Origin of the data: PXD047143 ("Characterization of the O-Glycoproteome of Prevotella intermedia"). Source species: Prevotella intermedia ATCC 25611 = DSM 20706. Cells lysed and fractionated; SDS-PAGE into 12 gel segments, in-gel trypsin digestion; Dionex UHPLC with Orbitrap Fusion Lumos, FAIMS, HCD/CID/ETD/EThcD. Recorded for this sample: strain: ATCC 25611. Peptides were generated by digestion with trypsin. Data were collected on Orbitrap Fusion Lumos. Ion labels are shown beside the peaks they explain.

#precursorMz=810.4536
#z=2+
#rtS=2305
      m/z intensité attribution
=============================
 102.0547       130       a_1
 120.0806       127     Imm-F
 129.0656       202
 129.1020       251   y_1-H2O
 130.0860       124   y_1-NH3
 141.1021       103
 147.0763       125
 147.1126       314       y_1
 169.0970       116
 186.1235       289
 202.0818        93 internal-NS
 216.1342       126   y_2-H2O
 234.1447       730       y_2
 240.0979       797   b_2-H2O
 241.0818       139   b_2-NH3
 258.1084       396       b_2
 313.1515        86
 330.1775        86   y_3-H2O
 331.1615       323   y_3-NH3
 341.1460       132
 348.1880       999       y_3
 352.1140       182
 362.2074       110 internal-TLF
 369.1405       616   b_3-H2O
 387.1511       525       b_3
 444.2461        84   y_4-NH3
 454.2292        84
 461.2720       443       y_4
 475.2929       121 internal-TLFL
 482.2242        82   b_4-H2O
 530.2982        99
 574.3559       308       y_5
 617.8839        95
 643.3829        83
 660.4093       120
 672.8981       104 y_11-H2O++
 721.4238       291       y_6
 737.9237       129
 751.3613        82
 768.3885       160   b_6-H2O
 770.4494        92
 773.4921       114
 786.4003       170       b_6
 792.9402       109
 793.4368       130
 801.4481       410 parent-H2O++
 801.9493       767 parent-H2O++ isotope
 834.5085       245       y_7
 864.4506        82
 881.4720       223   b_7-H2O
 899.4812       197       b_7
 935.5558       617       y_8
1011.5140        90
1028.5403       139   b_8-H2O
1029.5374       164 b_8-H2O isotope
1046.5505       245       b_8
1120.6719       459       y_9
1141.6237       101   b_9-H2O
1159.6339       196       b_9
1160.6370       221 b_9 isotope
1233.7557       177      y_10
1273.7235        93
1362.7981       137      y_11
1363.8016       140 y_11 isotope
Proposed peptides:
1) EQEIK[Carbamidomethyl]TLFLINSK (prob. 90%)
Chemical formula: C73H122N18O23
Monoisotopic mass: 1618.8930 Da
Backbone bonds with an ion: 11 of 12
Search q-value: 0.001